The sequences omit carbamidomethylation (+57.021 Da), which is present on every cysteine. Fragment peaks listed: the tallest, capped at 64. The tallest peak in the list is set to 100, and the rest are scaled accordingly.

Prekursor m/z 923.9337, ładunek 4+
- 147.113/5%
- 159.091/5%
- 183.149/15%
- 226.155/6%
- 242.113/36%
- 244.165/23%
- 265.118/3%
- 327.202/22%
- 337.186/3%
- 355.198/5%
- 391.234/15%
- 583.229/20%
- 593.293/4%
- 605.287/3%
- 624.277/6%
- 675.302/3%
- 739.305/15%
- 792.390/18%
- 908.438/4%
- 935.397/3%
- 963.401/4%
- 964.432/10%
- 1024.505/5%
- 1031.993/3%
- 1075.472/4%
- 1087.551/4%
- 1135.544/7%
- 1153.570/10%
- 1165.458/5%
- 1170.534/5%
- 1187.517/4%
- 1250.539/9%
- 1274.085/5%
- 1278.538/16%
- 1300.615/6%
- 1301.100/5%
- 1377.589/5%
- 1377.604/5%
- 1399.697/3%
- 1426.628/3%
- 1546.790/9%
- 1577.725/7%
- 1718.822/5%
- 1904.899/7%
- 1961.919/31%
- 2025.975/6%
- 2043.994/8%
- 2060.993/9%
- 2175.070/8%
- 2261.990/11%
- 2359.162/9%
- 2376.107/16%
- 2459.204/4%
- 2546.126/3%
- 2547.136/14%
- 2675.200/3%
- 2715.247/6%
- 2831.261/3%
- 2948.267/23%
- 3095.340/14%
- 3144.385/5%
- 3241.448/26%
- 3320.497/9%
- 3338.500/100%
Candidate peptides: {"SGPLPPGAWDDSHSDLVGGEGDREALLGDAGASDFPK": 0.99}
Formula: C159H238N44O58
Theoretical neutral mass: 3691.7027 Da
Mass error: +0.8 ppm
Intensity explained: 56%
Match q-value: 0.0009
Organism: Cricetulus griseus
Observed mass: 3691.706 Da
Assigned peaks: y1 147.113; imm. W 159.091; y2-H2O 226.155; b3 242.113; y2 244.165; a4 327.202; b4-H2O 337.186; b4 355.198; y3 391.234; y5 593.293; PPGAWD internal 624.277; y8 792.390; y10 964.432; y22++ 1087.551; y26++ 1300.615; y15 1546.790; y17 1718.822; y19 1904.899; y20 1961.919; y21 2060.993; y27 2715.247; y31 3144.385; y32 3241.448; y33-H2O 3320.497; y33 3338.500

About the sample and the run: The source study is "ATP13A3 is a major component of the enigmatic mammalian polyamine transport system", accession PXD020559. Organism of origin: Cricetulus griseus. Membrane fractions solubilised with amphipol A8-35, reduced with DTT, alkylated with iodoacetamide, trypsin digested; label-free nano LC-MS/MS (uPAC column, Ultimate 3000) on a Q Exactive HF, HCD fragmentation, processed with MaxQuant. Proteolysis was carried out with trypsin. What were the spectra measured on? Q Exactive HF. Processing: isotope clusters collapsed and converted to charge 1; other peaks left as measured.